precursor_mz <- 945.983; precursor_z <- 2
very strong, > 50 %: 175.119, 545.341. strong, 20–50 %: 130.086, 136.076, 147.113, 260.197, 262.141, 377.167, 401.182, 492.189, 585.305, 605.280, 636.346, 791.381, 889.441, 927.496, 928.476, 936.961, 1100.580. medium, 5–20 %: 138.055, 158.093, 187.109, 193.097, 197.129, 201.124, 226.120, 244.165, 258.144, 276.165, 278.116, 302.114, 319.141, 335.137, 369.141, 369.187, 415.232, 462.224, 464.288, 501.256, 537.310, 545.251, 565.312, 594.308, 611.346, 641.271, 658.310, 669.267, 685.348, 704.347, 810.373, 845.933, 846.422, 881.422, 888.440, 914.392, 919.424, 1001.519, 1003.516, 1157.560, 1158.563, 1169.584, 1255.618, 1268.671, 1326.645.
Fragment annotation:
147.113,y1
262.141,y2
377.167,y3
492.189,y4
605.280,y5
704.347,y6
791.381,y7
1003.516,y9
1255.618,y11
1326.645,y12
845.933,y16²⁺
889.441,y17²⁺
201.124,b2
258.144,b3
565.312,b6
636.346,b7
888.440,b9
1001.519,b10
501.256,b10²⁺
1100.580,b11
594.308,b12²⁺
130.086,y1-NH3
585.305,b12-H2O²⁺
1268.671,b13-H2O
936.961,precursor-H2O²⁺
187.109,int. VS
Top candidate: LSGLGHAHDLVSVIDDDK
Match confidence: 99%
Also possible: -
Monoisotopic mass: 1889.9483 Da
Matched intensity: 44%
Cleavages seen: 14 of 17
Source protein: Guanyl-specific ribonuclease pgl-1 (pgl-1, Q9TZQ3)
Position in protein: 99-116
Species: Caenorhabditis elegans
Residues whose order the peaks leave open: L4-H6, H8-D9

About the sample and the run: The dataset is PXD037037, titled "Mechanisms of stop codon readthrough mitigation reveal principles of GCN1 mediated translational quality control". The study's record names Caenorhabditis elegans and Homo sapiens. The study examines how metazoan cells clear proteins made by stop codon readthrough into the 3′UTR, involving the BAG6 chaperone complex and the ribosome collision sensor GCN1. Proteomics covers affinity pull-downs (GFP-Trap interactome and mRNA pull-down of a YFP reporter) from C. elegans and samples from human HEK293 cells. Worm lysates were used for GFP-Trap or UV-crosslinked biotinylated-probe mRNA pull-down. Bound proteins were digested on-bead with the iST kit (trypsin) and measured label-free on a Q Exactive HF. Protease for the digest: trypsin. The instrument was Q Exactive HF, and the fragmentation method was HCD.